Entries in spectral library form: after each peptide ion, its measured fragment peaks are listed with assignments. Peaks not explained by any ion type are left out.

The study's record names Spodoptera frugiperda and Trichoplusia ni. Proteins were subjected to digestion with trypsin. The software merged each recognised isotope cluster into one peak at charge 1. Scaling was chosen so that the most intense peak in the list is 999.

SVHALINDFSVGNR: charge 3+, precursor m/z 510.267
(120.081,372) "F immonium"
(158.093,17) "y1-NH3"
(159.113,73) "a2"
(175.119,56) "y1"
(187.108,24) "b2"
(202.082,15) "internal ND-CO"
(207.113,11) "internal FS-CO"
(209.104,39) "internal HA"
(228.134,11) "internal IN"
(230.078,50) "internal ND"
(235.108,53) "internal FS"
(272.135,19) "y2-NH3"
(289.161,24) "y2"
(306.157,34) "b3-H2O"
(322.189,32) "internal HAL"
(324.167,133) "b3"
(329.157,56) "y3-NH3"
(343.160,15) "internal IND"
(346.184,465) "y3"
(367.208,13) "a4"
(395.204,276) "b4"
(428.224,18) "y4-NH3"
(435.269,22) "internal HALI"
(445.253,376) "y4"
(480.293,40) "a5"
(490.279,21) "b5-H2O"
(508.289,333) "b5"
(514.277,29) "y5-H2O"
(515.259,36) "y5-NH3"
(532.284,999) "y5"
(593.378,64) "a6"
(603.367,29) "b6-H2O"
(621.374,202) "b6"
(661.340,20) "y6-H2O"
(679.354,188) "y6"
(735.416,90) "b7"
(794.380,85) "y7"
(833.419,62) "b8-NH3"
(850.443,481) "b8"
(890.412,17) "y8-H2O"
(908.427,34) "y8"
(980.492,12) "b9-NH3"
(997.515,27) "b9"
(1066.532,80) "b10-H2O"
(1084.549,22) "b10"
Match confidence: very strong